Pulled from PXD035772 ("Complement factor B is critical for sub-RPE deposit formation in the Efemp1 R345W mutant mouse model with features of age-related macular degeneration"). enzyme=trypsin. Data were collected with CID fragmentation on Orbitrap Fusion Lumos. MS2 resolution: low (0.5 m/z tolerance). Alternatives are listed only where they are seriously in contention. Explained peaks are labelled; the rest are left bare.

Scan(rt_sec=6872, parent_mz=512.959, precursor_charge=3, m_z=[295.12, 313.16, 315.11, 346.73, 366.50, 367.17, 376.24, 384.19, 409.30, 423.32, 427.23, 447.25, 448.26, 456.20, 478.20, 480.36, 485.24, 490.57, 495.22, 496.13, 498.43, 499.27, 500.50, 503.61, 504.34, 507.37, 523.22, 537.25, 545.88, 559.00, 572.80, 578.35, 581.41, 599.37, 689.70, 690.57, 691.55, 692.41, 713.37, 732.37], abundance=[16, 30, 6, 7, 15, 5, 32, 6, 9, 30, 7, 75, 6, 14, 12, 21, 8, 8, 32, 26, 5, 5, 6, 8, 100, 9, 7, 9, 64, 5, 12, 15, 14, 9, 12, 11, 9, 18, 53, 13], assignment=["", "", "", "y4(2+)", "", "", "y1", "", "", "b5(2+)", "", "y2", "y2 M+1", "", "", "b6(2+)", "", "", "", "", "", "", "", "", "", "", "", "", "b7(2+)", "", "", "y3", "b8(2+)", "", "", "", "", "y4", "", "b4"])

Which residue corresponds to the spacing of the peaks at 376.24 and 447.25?
The spacing of 71.01 matches alanine (A), whose residue mass is 71.04.

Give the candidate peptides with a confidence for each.
[TMT6plex]-NLM[Oxidation]QLNMAK[TMT6plex] [99%]

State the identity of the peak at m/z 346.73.
You are looking at y4(2+) at m/z 346.73, which corresponds to the last 4 residues (NMAK), charge 2+.

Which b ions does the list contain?
b4, b5, b6, b7 and b8.

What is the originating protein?
Keratocan (Kera, O35367), residues 194 to 202.